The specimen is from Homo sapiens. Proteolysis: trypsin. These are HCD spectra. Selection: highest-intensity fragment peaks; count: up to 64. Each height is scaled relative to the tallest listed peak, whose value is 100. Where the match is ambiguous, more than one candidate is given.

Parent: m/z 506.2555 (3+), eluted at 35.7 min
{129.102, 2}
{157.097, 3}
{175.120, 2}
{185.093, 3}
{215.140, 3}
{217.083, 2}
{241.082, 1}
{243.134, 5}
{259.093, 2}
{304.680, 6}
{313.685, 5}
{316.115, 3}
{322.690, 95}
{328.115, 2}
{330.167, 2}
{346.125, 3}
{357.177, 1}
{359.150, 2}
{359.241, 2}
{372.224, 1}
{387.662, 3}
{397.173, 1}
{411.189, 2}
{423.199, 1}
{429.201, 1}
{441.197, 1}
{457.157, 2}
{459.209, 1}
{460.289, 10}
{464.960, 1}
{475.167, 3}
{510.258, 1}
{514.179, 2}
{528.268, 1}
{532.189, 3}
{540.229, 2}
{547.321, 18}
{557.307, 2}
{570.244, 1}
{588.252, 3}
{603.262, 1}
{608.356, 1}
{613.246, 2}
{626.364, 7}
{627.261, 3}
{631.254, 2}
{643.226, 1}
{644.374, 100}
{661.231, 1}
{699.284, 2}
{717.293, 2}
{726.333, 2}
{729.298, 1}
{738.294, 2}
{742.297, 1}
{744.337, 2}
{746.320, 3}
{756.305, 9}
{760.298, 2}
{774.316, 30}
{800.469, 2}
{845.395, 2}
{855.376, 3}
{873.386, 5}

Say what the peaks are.
internal GV-CO 129.102, internal GV 157.097, y1 175.120, internal PS 185.093, a2 215.140, internal ES 217.083, internal EE-H2O 241.082, b2 243.134, internal EE 259.093, y6-H2O++ 313.685, internal EEG 316.115, y6++ 322.690, internal ESE-H2O 328.115, b3 330.167, internal ESE 346.125, internal PSTA 357.177, y3 359.241, y7++ 372.224, b4-H2O 441.197, b4 459.209, y4 460.289, internal ESEE 475.167, y5 547.321, b5-H2O 570.244, b5 588.252, y6-H2O 626.364, y6 644.374, b6-H2O 699.284, b6 717.293, a7 746.320, b7-H2O 756.305, b7 774.316, y8 800.469, a8 845.395, b8-H2O 855.376, b8 873.386

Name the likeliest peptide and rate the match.
LESEEEGVPSTAIR [0.99]

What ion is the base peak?
That peak, m/z 644.374, is y6: the last 6 residues (PSTAIR), charge 1+.

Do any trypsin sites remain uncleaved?
Missed sites: 0.

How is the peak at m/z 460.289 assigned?
The peak at m/z 460.289 is y4: the last 4 residues (TAIR), charge 1+.

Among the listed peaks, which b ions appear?
b2, b3, b4, b5, b6, b7 and b8.